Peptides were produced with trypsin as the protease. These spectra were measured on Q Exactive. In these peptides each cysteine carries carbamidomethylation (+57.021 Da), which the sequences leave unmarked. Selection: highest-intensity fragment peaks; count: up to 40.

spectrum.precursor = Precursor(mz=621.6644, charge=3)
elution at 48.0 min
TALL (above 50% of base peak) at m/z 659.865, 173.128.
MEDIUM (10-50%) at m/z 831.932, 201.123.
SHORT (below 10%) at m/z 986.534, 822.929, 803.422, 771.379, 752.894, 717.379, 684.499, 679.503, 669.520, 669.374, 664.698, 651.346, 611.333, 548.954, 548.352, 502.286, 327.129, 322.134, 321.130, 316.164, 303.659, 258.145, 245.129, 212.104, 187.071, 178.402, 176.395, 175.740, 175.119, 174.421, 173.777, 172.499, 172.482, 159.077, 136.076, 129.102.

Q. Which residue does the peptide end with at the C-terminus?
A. R, arginine.

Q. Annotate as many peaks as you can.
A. 175.119 is y(1) +R, 548.352 is y(4) +LFL, 502.286 is y(8)++, 611.333 is y(10)++ +FA, 659.865 is y(11)++ +P, 717.379 is y(12)++ +D, 752.894 is y(13)++ +A, 803.422 is y(14)++ +T, 831.932 is y(15)++ +G, 201.123 is b(2) +SL, 258.145 is b(3) +G, 986.534 is y(8)-NH3, 651.346 is y(11)-NH3++, 822.929 is y(15)-H2O++, 173.128 is a(2), 159.077 is internal GT, 187.071 is internal AD, 245.129 is internal PF, 316.164 is internal PFA

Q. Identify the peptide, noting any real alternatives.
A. SLGTADPFAPSRDLFLR 99%

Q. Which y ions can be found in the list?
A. y1, y4, y8, y10, y11, y12, y13, y14 and y15.